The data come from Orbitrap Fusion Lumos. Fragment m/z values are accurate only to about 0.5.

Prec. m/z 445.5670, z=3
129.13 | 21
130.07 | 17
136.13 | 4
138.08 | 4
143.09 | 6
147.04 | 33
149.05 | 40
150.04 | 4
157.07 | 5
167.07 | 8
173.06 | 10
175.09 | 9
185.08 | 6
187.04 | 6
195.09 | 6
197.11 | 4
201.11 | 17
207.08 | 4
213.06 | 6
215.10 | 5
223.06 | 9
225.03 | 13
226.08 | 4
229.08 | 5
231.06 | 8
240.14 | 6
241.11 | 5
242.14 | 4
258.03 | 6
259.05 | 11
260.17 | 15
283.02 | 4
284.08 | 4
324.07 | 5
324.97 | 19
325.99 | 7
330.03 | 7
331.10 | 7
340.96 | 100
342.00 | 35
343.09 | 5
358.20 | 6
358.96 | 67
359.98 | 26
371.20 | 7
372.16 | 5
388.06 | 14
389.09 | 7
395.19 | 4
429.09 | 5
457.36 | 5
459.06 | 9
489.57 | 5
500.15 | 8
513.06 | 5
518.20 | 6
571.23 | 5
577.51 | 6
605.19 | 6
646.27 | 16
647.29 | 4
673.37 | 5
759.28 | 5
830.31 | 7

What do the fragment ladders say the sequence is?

With m/z 445.5670 and charge 3+, the precursor has a neutral mass of 1333.679 Da.

y-ion ladder, read starting at the C-terminus, from H2O plus a proton (19.018):
y1 147.04: +128.02 = K/Q
y2 260.17: +113.13 = L/I
y4 518.20: +258.03 = possibly E + E
y5 646.27: +128.07 = K/Q
y6 759.28: +113.01 = L/I
y7 830.31: +71.03 = A
What remains between the final y ion and the whole peptide (MH+)? 504.38 = a gap of unknown composition

b ions, from the N-terminus, starting at a proton (1.007):
b2 229.08: +228.07 = a mass that would fit D + L/I, or E + V, or M + P, or N + N
b3 358.20: +129.12 = E

Given the precursor mass, the b ion at 358.20 and the y ion at 830.31 break bonds that are 147.18 apart: possibly F, or M(+15.99)

These singly charged ions give only part of the sequence: (228.07 Da)E(147.18 Da)AL(K/Q)(258.03 Da)L(K/Q). I and L are not distinguished.

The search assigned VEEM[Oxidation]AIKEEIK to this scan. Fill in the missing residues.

228.07 Da is VE, whose residues add up to 228.111.
147.18 Da is M[Oxidation], whose residues add up to 147.035.
258.03 Da is EE, whose residues add up to 258.085.
The peptide's calculated mass is 1333.680 Da.

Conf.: 99%
Peak assignments: [(129.13, "y1-H2O"), (147.04, "y1"), (201.11, "a2"), (229.08, "b2"), (260.17, "y2"), (358.20, "b3"), (518.20, "y4"), (646.27, "y5"), (647.29, "y5 iso1"), (759.28, "y6"), (830.31, "y7")]